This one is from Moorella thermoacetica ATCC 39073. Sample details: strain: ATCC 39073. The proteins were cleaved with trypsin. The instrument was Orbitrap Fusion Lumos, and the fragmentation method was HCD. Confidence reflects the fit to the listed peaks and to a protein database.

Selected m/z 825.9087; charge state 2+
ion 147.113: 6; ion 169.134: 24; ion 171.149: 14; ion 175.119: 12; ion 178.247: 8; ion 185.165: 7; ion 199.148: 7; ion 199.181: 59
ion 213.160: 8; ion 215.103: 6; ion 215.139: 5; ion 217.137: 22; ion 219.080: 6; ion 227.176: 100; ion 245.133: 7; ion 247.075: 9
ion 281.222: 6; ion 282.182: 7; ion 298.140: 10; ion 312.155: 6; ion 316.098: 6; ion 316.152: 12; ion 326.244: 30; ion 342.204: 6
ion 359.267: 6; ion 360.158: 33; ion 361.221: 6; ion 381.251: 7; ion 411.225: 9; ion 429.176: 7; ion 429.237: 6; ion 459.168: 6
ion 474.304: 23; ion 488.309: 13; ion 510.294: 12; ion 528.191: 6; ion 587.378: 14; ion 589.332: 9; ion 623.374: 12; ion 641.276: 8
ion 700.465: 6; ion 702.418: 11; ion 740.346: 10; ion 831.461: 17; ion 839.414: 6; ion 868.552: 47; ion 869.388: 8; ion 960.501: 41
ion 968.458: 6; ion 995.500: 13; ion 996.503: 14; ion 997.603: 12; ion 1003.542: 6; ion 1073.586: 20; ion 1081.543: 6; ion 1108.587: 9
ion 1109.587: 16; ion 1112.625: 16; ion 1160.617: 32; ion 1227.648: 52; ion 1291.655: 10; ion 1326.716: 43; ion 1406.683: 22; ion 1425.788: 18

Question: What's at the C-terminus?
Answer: It is arginine (R).

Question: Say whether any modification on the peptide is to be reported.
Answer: Negative.

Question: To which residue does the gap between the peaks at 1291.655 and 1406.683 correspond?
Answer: The observed gap, 115.028, agrees with the residue mass of aspartate (D), 115.027.

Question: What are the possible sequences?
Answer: LMDMSIEELDLSVR - almost certain

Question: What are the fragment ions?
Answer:
y8+	960.501
b3+	360.158
y10+	1160.617
y4+	474.304
a2+	217.137
y12+	1406.683
y9+	1073.586
y7+	831.461
int(DLS)	316.152
y1+	175.119
y6+	702.418
int(DLS-H2O)	298.140
y11+	1291.655
y5+	589.332
b2+	245.133
y3+	361.221
int(LDL)	342.204
int(LDLS)	429.237
Probable co-eluting peptide: ILVVDDEPAIVELVK, charge 2, m/z 826.49; its peaks: y1+ 147.113, b2+ 227.176, b3+ 326.244, y3+ 359.267, y4+ 488.309, y5+ 587.378, y6+ 700.465, y8+ 868.552, y10+ 1112.625, y11+ 1227.648, y12+ 1326.716, y13+ 1425.788